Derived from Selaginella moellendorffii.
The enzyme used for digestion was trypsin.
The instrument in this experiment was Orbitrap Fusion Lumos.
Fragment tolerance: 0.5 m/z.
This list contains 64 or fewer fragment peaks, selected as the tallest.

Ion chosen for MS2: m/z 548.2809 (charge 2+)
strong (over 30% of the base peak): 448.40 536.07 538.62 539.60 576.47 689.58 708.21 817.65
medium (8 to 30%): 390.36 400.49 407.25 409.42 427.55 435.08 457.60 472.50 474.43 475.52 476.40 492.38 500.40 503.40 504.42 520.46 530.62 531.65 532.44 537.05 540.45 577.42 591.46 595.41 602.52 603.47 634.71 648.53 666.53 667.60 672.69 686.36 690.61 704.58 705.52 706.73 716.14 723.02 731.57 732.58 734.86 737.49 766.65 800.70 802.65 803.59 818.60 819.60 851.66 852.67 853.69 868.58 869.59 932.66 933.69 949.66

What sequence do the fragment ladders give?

Precursor m/z 548.2809, charge 2+, neutral mass 1094.547 Da.

With water plus a proton (19.018) as the starting point, the y ladder from the C-terminus reads:
y(n) 448.40: +429.38 = a gap, left open
y(n) 576.47: +128.07 = K/Q
y(n) 689.58: +113.11 = L/I
y(n) 817.65: +128.07 = K/Q
y(n) 932.66: +115.01 = D
Intact peptide (MH+) less the final y ion: 162.89 = Y

b ladder, read from the N-terminal end, beginning with a proton (1.007):
b(n) 407.25: +406.24 = a gap, left open
b(n) 520.46: +113.21 = L/I
b(n) 648.53: +128.07 = K/Q
b(n) 949.66: +301.13 = possibly D + W (order not shown)
How far from the last b ion to MH+ minus water? 127.88 = K/Q

Sequence with mass gaps: YD(K/Q)L(K/Q)<gap 301.13>(K/Q). I and L are not distinguished.

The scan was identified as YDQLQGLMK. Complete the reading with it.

301.13 Da is GLM, whose residues add up to 301.146.
Peptide mass: 1094.543 Da (calculated).

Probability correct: 99%
Peak annotations: 448.40 = y4 | 576.47 = y5 | 689.58 = y6 | 817.65 = y7 | 932.66 = y8 | 407.25 = b3 | 520.46 = b4 | 648.53 = b5 | 949.66 = b8 | 390.36 = b3-NH3 | 503.40 = b4-NH3 | 539.60 = parent-H2O++ | 577.42 = y5 13C | 690.61 = y6 13C | 933.69 = y8 13C